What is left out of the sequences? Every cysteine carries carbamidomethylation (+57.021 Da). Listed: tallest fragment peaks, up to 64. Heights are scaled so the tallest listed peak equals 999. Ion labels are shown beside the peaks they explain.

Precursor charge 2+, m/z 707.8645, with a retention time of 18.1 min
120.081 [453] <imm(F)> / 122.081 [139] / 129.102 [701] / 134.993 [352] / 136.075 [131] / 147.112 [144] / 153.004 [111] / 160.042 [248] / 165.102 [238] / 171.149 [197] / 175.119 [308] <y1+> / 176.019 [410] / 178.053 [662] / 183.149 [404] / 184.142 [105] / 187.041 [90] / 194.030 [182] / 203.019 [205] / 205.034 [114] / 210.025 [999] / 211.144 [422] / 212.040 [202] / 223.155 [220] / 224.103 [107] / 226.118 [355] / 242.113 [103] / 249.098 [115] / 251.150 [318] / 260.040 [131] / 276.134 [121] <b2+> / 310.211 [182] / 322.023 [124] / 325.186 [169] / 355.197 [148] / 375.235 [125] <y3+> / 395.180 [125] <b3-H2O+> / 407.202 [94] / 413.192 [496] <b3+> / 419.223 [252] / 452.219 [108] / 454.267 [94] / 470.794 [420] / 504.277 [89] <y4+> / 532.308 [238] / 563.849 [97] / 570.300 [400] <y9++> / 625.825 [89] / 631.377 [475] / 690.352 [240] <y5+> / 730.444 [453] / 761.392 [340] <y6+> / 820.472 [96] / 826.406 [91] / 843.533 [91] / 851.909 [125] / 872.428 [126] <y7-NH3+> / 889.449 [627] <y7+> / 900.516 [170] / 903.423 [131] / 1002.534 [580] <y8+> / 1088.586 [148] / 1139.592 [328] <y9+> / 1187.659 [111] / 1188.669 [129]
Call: FQHLQAWETVR 99%
Modifications: none
Intensity explained: 28%
Bonds covered: 8 of 10
Protein match: Nephrocystin-3 (Nphp3, Q7TNH6)
Position in protein: 817-827
Species: Mus musculus
Order taken from the database: F1-Q2, T9-V10

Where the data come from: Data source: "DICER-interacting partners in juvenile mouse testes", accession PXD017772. Sample origin: Mus musculus. Anti-DICER or rabbit IgG immunoprecipitation from 17–18 dpp testis lysate, on-bead trypsin digestion; Easy-nLC1200 C18 nanoLC, 30 min gradient, Q Exactive HF-X data-dependent HCD top10; Mascot/Proteome Discoverer search. Digestion enzyme: trypsin. Measured on Q Exactive HF-X (HCD).